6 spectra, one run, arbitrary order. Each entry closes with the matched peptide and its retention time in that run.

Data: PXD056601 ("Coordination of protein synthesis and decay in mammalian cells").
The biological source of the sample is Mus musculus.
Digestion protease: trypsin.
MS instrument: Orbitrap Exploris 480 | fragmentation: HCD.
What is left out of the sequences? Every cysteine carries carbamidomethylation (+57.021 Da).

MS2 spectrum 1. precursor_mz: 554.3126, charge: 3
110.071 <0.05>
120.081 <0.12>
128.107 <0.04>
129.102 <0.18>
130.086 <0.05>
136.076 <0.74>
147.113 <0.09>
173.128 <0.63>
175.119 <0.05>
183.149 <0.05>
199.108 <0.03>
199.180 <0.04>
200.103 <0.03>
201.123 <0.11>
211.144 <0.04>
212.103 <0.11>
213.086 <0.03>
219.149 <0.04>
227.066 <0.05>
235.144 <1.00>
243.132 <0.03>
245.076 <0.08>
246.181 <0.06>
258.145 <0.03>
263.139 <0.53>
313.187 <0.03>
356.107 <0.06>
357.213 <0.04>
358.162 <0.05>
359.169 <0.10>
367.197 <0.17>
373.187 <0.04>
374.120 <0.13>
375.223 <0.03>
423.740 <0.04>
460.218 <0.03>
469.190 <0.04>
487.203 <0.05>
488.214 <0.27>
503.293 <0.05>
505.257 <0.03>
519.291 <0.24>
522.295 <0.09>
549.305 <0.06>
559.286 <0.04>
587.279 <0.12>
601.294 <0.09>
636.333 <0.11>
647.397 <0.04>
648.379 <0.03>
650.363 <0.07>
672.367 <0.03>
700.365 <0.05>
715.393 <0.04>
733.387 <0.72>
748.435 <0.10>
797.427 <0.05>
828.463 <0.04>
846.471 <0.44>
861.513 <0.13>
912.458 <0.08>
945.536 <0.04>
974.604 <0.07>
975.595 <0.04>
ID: TVEDELLLTKPFQK (confidence 0.90)
Fragment annotation:
mz,ion
120.081,imm F
129.102,y1-H2O
130.086,y1-NH3
147.113,y1
173.128,a2
201.123,b2
258.145,y2-NH3
519.291,y4
748.435,y6
861.513,y7
974.604,y8
RT: 99.0 min

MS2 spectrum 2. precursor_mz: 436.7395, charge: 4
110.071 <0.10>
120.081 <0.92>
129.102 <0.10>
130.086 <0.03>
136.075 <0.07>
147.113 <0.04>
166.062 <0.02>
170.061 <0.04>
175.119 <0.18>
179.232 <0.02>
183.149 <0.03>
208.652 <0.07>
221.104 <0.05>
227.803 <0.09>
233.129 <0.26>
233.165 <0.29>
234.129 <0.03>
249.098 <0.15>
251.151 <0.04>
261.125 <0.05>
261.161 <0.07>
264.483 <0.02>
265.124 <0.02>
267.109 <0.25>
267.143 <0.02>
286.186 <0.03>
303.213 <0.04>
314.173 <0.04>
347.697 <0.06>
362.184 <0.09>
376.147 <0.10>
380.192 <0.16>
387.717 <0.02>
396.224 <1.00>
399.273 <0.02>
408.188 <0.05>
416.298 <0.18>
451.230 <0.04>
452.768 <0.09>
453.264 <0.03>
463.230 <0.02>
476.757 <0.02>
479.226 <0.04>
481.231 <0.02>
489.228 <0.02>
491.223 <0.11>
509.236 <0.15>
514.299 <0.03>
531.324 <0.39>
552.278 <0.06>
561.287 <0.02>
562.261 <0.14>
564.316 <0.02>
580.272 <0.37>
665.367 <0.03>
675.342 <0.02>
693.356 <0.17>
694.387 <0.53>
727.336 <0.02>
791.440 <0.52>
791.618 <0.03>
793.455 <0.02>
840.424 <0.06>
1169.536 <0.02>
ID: EHLEALFLPYDLKR (confidence 0.99)
Fragment annotation:
mz,ion
110.071,imm H
120.081,imm F
136.075,imm Y
175.119,y1
208.652,y3 2+
233.129,PY-CO internal
233.165,LF-CO internal
249.098,b2-H2O
251.151,HL internal
261.125,PY internal
261.161,LF internal
264.483,y6 3+
267.109,b2
286.186,y2-NH3
303.213,y2
314.173,LEA internal
347.697,y5 2+
362.184,b3-H2O
376.147,PYD internal
380.192,b3
396.224,y6 2+
399.273,y3-NH3
416.298,y3
451.230,HLEA internal
452.768,y7 2+
491.223,b4-H2O
509.236,b4
514.299,y4-NH3
531.324,y4
552.278,a5
562.261,b5-H2O
580.272,b5
675.342,b6-H2O
693.356,b6
694.387,y5
791.440,y6
840.424,b7
RT: 104.1 min

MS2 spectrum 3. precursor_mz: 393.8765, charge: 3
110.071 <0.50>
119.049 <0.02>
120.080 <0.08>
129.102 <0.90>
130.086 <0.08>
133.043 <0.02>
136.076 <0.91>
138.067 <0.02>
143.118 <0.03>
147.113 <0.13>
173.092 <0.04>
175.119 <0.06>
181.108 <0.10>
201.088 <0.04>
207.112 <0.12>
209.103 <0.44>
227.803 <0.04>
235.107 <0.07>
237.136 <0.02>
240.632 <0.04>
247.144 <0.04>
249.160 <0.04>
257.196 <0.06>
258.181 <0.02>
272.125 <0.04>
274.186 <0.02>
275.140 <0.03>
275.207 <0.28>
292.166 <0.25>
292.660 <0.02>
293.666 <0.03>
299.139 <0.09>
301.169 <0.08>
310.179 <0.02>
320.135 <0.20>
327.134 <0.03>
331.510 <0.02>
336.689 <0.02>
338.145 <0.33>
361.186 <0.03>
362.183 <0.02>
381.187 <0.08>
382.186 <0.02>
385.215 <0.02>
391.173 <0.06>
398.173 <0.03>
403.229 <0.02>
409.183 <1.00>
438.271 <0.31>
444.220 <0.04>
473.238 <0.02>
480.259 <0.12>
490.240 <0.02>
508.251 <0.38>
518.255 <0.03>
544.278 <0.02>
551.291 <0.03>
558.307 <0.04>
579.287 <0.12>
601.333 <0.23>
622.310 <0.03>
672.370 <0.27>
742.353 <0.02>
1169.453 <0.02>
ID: HAEAVAYYKK (confidence 0.99)
Fragment annotation:
mz,ion
110.071,imm H
129.102,y1-H2O
130.086,y1-NH3
136.076,imm Y
147.113,y1
173.092,AE-CO internal
181.108,a2
201.088,AE internal
207.112,AY-CO internal
209.103,b2
235.107,AY internal
257.196,y2-H2O
258.181,y2-NH3
272.125,AEA internal
275.207,y2
292.166,YK internal
292.660,y4-NH3 2+
299.139,YY-CO internal
301.169,y4 2+
320.135,b3-H2O
327.134,YY internal
336.689,y5 2+
338.145,b3
381.187,a4
391.173,b4-H2O
398.173,AYY internal
409.183,b4
438.271,y3
480.259,a5
490.240,b5-H2O
508.251,b5
551.291,a6
579.287,b6
601.333,y4
672.370,y5
742.353,b7
RT: 39.5 min

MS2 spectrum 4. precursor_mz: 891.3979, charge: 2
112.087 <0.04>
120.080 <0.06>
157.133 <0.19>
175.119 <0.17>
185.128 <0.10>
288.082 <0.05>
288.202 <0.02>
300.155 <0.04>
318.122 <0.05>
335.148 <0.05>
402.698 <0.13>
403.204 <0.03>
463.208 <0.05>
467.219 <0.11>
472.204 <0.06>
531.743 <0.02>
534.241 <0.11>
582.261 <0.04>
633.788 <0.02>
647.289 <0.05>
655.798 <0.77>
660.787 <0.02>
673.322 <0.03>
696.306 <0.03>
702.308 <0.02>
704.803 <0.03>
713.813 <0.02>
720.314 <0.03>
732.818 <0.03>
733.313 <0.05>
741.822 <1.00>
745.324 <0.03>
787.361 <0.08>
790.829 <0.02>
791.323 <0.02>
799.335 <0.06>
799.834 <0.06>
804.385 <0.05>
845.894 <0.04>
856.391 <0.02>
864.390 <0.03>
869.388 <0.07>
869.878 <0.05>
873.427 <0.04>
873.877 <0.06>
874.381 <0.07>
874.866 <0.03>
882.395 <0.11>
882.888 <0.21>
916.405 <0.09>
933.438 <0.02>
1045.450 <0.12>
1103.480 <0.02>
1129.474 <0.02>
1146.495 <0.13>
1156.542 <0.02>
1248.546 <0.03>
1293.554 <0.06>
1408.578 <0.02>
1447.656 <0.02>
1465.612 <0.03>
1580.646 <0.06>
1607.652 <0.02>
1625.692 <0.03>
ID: ALDGDFTEENRAQCR (confidence 0.99)
Fragment annotation:
mz,ion
112.087,imm R-NH3
120.080,imm F
157.133,a2
175.119,y1
185.128,b2
288.082,DGD internal
300.155,b3
318.122,y2-NH3
335.148,y2
463.208,y3
467.219,y7 2+
472.204,b5
531.743,y8 2+
534.241,y4
582.261,y9 2+
647.289,y10-NH3 2+
655.798,y10 2+
673.322,y5-NH3
702.308,b7-H2O
704.803,y11-NH3 2+
720.314,b7
732.818,y12-H2O 2+
733.313,y12-NH3 2+
741.822,y12 2+
787.361,y6-NH3
790.829,y13-NH3 2+
799.335,y13 2+
799.834,y13 2+ M+1
804.385,y6
882.395,precursor-H2O 2+
882.888,precursor-NH3 2+
916.405,y7-NH3
933.438,y7
1045.450,y8-NH3
1146.495,y9-NH3
1248.546,b11
1293.554,y10-NH3
1408.578,y11-NH3
1447.656,b13
1465.612,y12-NH3
1580.646,y13-NH3
1607.652,b14
RT: 59.4 min

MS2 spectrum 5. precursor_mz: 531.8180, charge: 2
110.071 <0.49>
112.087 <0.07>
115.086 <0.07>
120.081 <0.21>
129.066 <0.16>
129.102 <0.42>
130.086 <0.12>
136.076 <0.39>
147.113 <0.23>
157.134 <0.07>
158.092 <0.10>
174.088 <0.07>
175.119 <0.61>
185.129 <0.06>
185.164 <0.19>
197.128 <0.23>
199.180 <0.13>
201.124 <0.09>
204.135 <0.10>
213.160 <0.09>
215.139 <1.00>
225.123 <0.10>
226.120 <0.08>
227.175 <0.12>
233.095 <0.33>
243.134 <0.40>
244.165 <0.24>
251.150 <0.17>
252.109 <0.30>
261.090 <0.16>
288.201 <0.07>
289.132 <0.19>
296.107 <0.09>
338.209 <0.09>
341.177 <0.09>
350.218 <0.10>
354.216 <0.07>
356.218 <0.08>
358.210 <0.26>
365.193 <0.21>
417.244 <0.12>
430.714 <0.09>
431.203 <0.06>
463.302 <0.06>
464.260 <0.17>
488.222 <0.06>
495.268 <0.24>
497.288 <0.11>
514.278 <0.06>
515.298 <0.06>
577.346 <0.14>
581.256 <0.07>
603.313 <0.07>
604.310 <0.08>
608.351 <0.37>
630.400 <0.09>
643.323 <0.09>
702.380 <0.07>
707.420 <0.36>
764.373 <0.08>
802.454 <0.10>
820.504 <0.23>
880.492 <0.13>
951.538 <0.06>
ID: EIIVLHNPK (confidence 0.99)
Fragment annotation:
mz,ion
110.071,imm H
129.102,y1-H2O
130.086,y1-NH3
147.113,y1
185.164,IV-CO internal
199.180,II-CO internal
213.160,IV internal
215.139,a2
225.123,b2-H2O
227.175,II internal
243.134,b2
244.165,y2
251.150,LH internal
252.109,HN internal
338.209,b3-H2O
350.218,VLH internal
354.216,y6 2+
356.218,b3
358.210,y3
365.193,LHN internal
463.302,IVLH internal
464.260,VLHN internal
495.268,y4
608.351,y5
707.420,y6
820.504,y7
RT: 62.7 min

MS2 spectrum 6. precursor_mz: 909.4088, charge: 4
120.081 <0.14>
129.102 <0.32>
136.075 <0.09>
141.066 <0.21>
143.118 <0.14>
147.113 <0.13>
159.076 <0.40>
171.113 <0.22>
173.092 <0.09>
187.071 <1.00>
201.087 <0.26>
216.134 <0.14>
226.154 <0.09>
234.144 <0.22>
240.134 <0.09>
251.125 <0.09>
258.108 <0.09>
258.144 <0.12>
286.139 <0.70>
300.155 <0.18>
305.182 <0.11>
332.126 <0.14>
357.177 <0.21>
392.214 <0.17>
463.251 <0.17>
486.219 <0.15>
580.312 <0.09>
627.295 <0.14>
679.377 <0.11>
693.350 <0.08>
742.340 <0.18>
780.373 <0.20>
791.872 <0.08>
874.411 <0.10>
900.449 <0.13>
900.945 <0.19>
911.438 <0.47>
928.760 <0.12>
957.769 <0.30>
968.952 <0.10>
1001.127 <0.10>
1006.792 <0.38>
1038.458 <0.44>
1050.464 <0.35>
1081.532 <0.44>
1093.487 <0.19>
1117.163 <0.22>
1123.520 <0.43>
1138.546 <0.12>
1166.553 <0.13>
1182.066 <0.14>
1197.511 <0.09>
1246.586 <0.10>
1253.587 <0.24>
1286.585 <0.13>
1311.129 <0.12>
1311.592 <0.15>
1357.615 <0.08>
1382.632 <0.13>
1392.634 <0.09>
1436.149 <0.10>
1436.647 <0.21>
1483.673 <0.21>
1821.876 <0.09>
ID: GEVAEMFSYEESNPKDPAAVTESKEESTEASASK (confidence 0.99)
Fragment annotation:
mz,ion
120.081,imm F
129.102,y1-H2O
136.075,imm Y
143.118,VA-CO internal
147.113,y1
159.076,a2
171.113,VA internal
173.092,AE-CO internal
187.071,b2
201.087,AE internal
216.134,y2-H2O
226.154,PK internal
234.144,y2
240.134,PAA internal
258.144,a3
286.139,b3
300.155,EVA internal
305.182,y3
332.126,AEM internal
357.177,b4
392.214,y4
463.251,y5
486.219,b5
580.312,PKDPAA internal
627.295,y12 2+
742.340,y14 2+
780.373,y8
791.872,y15 2+
874.411,y25 3+
911.438,y18 2+
928.760,y26 3+
957.769,y27 3+
968.952,y19 2+
1006.792,y28 3+
1038.458,y10
1050.464,y29 3+
1081.532,y21 2+
1093.487,y30 3+
1117.163,y31 3+
1138.546,y22 2+
1166.553,y11
1182.066,y23 2+
1246.586,y24 2+
1253.587,y12
1382.632,y13
1392.634,y26 2+
1436.149,y27 2+
1436.647,y27 2+ M+1
1483.673,y14
1821.876,y18
RT: 84.6 min